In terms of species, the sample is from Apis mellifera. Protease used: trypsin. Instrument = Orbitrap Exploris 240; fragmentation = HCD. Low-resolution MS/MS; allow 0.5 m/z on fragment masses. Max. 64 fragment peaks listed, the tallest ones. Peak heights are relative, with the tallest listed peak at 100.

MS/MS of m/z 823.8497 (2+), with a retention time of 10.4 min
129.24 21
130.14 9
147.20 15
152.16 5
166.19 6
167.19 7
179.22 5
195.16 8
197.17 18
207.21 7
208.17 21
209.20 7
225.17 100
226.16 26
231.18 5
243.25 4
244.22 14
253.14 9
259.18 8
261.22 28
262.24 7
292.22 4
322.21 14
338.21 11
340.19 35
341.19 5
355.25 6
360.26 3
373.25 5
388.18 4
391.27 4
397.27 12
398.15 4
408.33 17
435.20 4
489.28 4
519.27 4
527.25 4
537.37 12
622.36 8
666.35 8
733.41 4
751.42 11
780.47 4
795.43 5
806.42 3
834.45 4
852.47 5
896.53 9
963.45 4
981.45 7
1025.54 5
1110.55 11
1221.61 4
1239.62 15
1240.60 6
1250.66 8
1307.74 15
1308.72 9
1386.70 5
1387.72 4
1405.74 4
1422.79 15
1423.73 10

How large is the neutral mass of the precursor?
M = (m/z − 1.00728) × 2 = 1645.685 Da.

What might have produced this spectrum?
SHDGPQETEEEFNK
Estimated probability: 99%

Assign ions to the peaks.
y1-H2O+: 129.24
y1+: 147.20
a2+: 197.17
b2-H2O+: 207.21
b2-NH3+: 208.17
b2+: 225.17
y2-H2O+: 243.25
y2-NH3+: 244.22
y2+: 261.22
b3-H2O+: 322.21
b3+: 340.19
y3-NH3+: 391.27
b4+: 397.27
b4+ iso1: 398.15
y3+: 408.33
y4-H2O+: 519.27
y4+: 537.37
b6+: 622.36
y5+: 666.35
b7-H2O+: 733.41
b7+: 751.42
y13++: 780.47
y6+: 795.43
b8-H2O+: 834.45
b8+: 852.47
y7+: 896.53
b9-H2O+: 963.45
b9+: 981.45
y8+: 1025.54
b10+: 1110.55
b11-H2O+: 1221.61
b11+: 1239.62
b11+ iso1: 1240.60
y10+: 1250.66
y11+: 1307.74
y11+ iso1: 1308.72
b12+: 1386.70
b12+ iso1: 1387.72
y12-NH3+: 1405.74
y12+: 1422.79
y12+ iso1: 1423.73